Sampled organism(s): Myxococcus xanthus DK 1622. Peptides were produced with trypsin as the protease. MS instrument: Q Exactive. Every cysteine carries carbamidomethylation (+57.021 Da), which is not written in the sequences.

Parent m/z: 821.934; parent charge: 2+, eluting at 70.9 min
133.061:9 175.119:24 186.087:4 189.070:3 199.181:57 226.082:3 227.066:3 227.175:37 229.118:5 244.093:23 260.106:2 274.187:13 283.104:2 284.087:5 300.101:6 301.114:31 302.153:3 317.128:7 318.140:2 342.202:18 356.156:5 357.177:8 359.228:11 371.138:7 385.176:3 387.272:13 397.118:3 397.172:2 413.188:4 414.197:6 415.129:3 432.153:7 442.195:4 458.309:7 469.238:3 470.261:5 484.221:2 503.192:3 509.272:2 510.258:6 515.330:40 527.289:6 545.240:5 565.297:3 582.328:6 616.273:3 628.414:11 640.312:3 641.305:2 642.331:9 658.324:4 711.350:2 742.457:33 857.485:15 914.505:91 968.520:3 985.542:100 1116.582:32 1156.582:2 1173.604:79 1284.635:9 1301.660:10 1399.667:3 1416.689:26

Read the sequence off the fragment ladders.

With m/z 821.934 and charge 2+, the precursor has a neutral mass of 1641.853 Da.

y ions: C-terminus first, starting mass water plus a proton (19.018):
y1 175.119: +156.101 = R
y2 274.187: +99.068 = V
y3 387.272: +113.085 = L/I
y4 458.309: +71.037 = A
y5 515.330: +57.021 = G
y6 628.414: +113.084 = L/I
y7 742.457: +114.043 = N
y8 857.485: +115.028 = D
y9 914.505: +57.020 = G
y10 985.542: +71.037 = A
y11 1116.582: +131.040 = M
y12 1173.604: +57.022 = G
y13 1301.660: +128.056 = Q
y14 1416.689: +115.029 = D
End of the y ladder to MH+: 226.17 = perhaps L/I + L/I

In the b series, reading runs from the N-terminus and begins at a proton (1.007):
b2 227.175: +226.168 = perhaps L/I + L/I
b3 342.202: +115.027 = D
b4 470.261: +128.059 = Q
b6 658.324: +188.063 = a gap that may be G + M, or S + T (this step gives no order)

So far the sequence reads <gap 226.168>DQGMAGDNLGALVR, with masses in place of the unread parts. L = Leu or Ile.

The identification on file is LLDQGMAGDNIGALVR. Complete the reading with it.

226.168: LL, 226.168 by calculation
Peptide mass: 1641.851 Da (calculated).

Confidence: 0.99
Labelled peaks: y1 = 175.119 | internal QG = 186.087 | internal GM = 189.070 | a2 = 199.181 | b2 = 227.175 | internal LD = 229.118 | internal DQ = 244.093 | internal GMA = 260.106 | y2 = 274.187 | internal DQG = 301.114 | internal QGM = 317.128 | b3 = 342.202 | internal LDQ = 357.177 | y3 = 387.272 | internal LDQG = 414.197 | internal DQGM = 432.153 | y4 = 458.309 | b4 = 470.261 | b5-H2O = 509.272 | b5-NH3 = 510.258 | y5 = 515.330 | y6 = 628.414 | b6-H2O = 640.312 | y13-H2O^2 = 642.331 | b6 = 658.324 | b7-H2O = 711.350 | y7 = 742.457 | y8 = 857.485 | y9 = 914.505 | y10-NH3 = 968.520 | y10 = 985.542 | y11 = 1116.582 | y12-NH3 = 1156.582 | y12 = 1173.604 | y13-NH3 = 1284.635 | y13 = 1301.660 | y14-NH3 = 1399.667 | y14 = 1416.689